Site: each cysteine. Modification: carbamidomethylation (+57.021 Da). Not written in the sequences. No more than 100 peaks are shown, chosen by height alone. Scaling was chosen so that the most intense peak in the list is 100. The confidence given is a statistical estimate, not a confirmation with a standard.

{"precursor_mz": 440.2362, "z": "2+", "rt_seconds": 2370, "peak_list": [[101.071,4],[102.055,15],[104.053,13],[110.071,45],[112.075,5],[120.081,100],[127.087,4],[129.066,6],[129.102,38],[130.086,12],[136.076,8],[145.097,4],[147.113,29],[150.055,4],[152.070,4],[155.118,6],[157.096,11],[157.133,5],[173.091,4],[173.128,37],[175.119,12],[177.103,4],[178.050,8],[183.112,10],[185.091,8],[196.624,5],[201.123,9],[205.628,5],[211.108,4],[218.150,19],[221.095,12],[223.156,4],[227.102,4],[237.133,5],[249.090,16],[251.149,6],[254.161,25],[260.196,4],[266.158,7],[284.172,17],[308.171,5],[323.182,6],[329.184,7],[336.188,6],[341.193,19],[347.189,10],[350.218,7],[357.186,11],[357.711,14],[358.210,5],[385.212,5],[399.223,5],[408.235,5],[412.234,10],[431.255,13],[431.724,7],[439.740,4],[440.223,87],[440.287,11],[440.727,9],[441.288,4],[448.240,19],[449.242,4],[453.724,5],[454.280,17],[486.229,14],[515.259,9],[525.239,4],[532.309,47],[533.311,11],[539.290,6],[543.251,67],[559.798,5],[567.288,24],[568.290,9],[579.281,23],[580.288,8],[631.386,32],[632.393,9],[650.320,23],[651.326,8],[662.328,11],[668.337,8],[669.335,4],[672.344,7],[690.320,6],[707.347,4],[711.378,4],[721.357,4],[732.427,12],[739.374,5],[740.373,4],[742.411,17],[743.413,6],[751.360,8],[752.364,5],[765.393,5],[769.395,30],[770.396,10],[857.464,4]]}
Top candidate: M(+15.99)TVTGNLK
Estimated confidence: 99%
Modified residues: oxidation on M1
Elemental formula: C36H66N10O13S
Explained intensity: 22%
Bond coverage: 6 of 7
Observed mass: 878.458 Da
Residues the ladder does not order: G5-N6
Matched peaks: 147.113 y1 | 260.196 y2 | 431.255 y4 | 532.309 y5 | 631.386 y6 | 732.427 y7 | 249.090 b2 | 129.102 y1-H2O | 130.086 y1-NH3 | 357.711 y7-H2O(2+) | 185.091 b2-CH4SO | 221.095 a2 | 408.235 prec-CH4SO(2+) | 431.724 prec-NH3(2+) | 104.053 immonium M | 358.210 y7-H2O(2+) iso1 | 533.311 y5 iso1 | 632.393 y6 iso1
Likely co-fragmented peptide: RPSPETAMTEAK [z=3] - 218.150 y2 | 254.161 b2 | 341.193 b3 | 347.189 y3 | 448.240 y4 | 567.288 b5 | 579.281 y5 | 650.320 y6 | 668.337 b6 | 739.374 b7 | 751.360 y7

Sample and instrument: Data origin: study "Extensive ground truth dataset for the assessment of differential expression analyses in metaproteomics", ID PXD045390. The protease used was trypsin. Acquired on Orbitrap Exploris 480 with HCD.